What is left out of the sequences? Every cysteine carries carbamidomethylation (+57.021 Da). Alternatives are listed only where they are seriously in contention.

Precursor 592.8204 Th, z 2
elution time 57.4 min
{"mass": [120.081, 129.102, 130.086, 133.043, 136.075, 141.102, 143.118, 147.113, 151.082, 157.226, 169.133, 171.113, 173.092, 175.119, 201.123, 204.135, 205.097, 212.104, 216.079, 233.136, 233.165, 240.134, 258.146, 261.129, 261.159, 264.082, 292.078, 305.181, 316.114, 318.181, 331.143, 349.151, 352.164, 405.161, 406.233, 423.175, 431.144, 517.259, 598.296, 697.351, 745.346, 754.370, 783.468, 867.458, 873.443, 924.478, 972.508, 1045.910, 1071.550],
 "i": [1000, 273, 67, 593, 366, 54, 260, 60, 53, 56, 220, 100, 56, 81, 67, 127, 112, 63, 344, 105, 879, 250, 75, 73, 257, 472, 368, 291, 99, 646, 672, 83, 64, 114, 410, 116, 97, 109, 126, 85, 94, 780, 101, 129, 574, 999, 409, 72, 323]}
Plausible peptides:
* IFGLYGQTTGK - 98%
Modified residues: none; Formula: C55H85N13O16; Precursor mass error: +2.1 ppm; Bond coverage: 8 of 10; Observed mass: 1183.626 Da; Residues whose order the peaks leave open: Y5-Q7
Fragment ions: 120.081 -> imm F, 129.102 -> y(1)-H2O, 130.086 -> y(1)-NH3, 136.075 -> imm Y, 143.118 -> int. GL-CO, 147.113 -> y(1), 171.113 -> int. GL, 204.135 -> y(2), 205.097 -> int. FG, 233.165 -> a(2), 261.159 -> b(2), 305.181 -> y(3), 318.181 -> b(3), 349.151 -> int. YGQ, 406.233 -> y(4), 517.259 -> y(5)-NH3, 754.370 -> y(7), 867.458 -> y(8), 924.478 -> y(9), 1071.550 -> y(10)

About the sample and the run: The sample is from Homo sapiens. Recorded for this sample: strain: HCA2-hTert; material: primary fibroblasts; genotype: wild type; treatment: heavy SILAC labeling (13C6 Arg, 13C6 Lys); time: 0 days of labeling; medium: SILAC MEM with 15% dialyzed FBS; setting: confluent quiescent culture. Fragmentation technique: HCD.